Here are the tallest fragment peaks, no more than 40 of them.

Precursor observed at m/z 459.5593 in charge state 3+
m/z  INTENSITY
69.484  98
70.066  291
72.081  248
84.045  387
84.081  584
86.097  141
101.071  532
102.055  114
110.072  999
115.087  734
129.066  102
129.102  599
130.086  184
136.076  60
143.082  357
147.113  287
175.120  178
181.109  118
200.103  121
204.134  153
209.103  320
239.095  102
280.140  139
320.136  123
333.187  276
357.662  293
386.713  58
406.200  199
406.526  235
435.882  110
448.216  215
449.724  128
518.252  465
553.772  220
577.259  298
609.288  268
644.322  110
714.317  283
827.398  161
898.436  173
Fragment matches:
mz,ion
175.120,y1 +R
333.187,y3 +AS
448.216,y4 +D
577.259,y5 +E
714.317,y6 +H
357.662,y6^2+
827.398,y7 +L
898.436,y8 +A
449.724,y8^2+
518.252,y9^2+ +H
553.772,y10^2+ +A
435.882,y12^3+ +AQ
143.082,b2 +AA
609.288,y11-NH3^2+
644.322,y12-H2O^2+
115.087,a2
181.109,internal AH-CO
200.103,internal AQ
209.103,internal AH
280.140,internal AHA
84.045,Imm-E-H2O
86.097,Imm-L/I
101.071,Imm-Q
102.055,Imm-E
110.072,Imm-H
Call: AAQAHALHEDASR (confidence 99%)
PTMs: none
Monoisotopic mass: 1375.6593 Da
Backbone bonds with an ion: 11 of 12
Protein: Chromosome segregation protein SMC (EHO51_05285, A0A3G8M2Q4)
Neutral mass: 1375.656 Da
Order not shown by the fragments: A11-S12

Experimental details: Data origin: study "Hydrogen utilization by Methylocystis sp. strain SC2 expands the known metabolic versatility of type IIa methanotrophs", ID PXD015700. Sample source (organism): Methylocystis hydrogenophila. Conditions of this sample: strain: SC2; material: cells. Digestion: trypsin. Recorded on Q Exactive.